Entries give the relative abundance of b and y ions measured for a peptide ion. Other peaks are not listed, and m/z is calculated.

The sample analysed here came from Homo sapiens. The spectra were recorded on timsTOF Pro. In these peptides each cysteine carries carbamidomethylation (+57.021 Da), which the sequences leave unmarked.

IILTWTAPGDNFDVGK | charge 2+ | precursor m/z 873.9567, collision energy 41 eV
```
1306.606 = 405 [y12]
1120.527 = 555 [y11]
1019.479 = 313 [y10]
948.442 = 483 [y9]
851.389 = 594 [y8]
799.471 = 405 [b7]
794.368 = 235 [y7]
728.434 = 829 [b6]
340.259 = 999 [b3]
```

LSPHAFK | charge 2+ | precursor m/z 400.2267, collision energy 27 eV
```
686.362 = 618 [y6]
653.341 = 423 [b6]
599.330 = 631 [y5]
506.272 = 694 [b5]
502.277 = 569 [y4]
365.218 = 500 [y3]
294.181 = 999 [y2]
```

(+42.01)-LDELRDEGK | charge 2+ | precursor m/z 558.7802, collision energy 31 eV
```
970.448 = 329 [b8]
961.458 = 582 [y8]
913.426 = 999 [b7]
846.432 = 417 [y7]
784.384 = 411 [b6]
717.389 = 278 [y6]
604.305 = 379 [y5]
448.204 = 607 [y4]
400.171 = 993 [b3]
```